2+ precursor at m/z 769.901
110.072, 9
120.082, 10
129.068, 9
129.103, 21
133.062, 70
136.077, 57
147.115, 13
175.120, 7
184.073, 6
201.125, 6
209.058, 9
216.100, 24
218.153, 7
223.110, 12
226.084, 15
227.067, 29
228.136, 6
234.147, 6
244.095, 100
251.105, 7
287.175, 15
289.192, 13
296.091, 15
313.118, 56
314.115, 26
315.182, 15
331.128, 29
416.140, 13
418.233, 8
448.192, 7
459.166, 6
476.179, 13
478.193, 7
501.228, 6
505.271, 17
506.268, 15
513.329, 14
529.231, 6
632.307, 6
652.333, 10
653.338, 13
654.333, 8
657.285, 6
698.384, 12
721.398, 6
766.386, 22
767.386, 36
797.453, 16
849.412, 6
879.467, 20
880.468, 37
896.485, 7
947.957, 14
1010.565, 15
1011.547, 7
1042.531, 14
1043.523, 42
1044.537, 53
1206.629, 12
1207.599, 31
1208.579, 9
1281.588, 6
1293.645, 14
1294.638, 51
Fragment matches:
147.115  y(1)
234.147  y(2)
698.384  y(6)
797.453  y(7)
1010.565  y(9)
416.140  b(4)
529.231  b(5)
129.103  y(1)-H2O
136.077  Imm-Y
Ranked matches:
#1 GDQDINVVSTYISK [likely, 75%]

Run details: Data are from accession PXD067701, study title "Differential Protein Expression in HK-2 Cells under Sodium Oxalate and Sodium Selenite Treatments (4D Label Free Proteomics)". The sample was sourced from Homo sapiens. Protease used: trypsin. MS2 spectra: HCD, acquired on Q Exactive.